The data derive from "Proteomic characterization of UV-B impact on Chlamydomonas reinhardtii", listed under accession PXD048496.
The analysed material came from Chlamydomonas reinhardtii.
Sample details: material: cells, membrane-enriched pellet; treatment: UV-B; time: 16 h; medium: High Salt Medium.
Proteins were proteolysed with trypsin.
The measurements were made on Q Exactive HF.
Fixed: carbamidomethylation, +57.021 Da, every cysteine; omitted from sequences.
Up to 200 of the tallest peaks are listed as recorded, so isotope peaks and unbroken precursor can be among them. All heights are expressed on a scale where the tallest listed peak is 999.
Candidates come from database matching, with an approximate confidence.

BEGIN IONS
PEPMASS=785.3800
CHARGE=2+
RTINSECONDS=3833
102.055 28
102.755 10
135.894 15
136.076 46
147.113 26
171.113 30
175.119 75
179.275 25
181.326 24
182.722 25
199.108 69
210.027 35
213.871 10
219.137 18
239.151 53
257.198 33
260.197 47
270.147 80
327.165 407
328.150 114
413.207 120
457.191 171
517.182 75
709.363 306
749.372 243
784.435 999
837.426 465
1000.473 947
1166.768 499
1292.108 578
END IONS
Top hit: (fo)-GLEELYQQYKDR (0.85)
Mods: formylation on the N-terminus
Calculated monoisotopic mass: 1568.7471 Da
Bonds covered: 7 of 11
Taxon: Chlamydomonas reinhardtii
Order taken from the database: G1-L2, Q8-D11
Peaks accounted for: y7 at 1000.47 | y6 at 837.43 | y5 at 709.36 | b4 at 457.19 | b3 at 328.15 | y1 at 175.12 | b2 at 199.11 | imm Y at 136.08 | a2 at 171.11 | imm E at 102.06